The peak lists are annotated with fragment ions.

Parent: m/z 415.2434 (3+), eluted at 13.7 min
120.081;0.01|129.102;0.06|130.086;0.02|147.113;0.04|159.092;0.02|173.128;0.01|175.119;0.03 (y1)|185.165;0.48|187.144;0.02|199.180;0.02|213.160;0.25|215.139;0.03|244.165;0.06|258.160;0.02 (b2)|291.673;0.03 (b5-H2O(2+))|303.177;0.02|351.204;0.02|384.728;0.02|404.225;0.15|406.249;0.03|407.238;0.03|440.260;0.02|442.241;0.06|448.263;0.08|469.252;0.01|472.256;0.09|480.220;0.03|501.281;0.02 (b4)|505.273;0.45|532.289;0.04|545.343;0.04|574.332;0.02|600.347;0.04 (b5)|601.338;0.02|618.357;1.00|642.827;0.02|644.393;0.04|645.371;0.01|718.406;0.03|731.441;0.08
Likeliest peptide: RTDKVNELLR
Est. probability: 0.90
Other possibilities: none
Modified residues: none
Theoretical neutral mass: 1242.7044 Da
Bonds covered: 4 of 9
Source protein: Ribosome-binding factor A (rbfA, B2UQQ2)
Protein positions: 4-13
Probable second peptide in the scan: VIITTAGR, charge 2, m/z 415.76; its peaks: b2 213.16, y3 303.18, y4 404.23, y5 505.27, y6 618.36, y7 731.44

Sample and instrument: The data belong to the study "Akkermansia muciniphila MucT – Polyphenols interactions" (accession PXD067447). Sampled organism(s): Akkermansia muciniphila ATCC BAA-835. Conditions of this sample: strain: MucT (ATCC BAA-835); material: cells; medium: basal medium; treatment: vehicle control; time: 12 h. enzyme=trypsin. The instrument was Orbitrap Exploris 480, and the fragmentation method was HCD.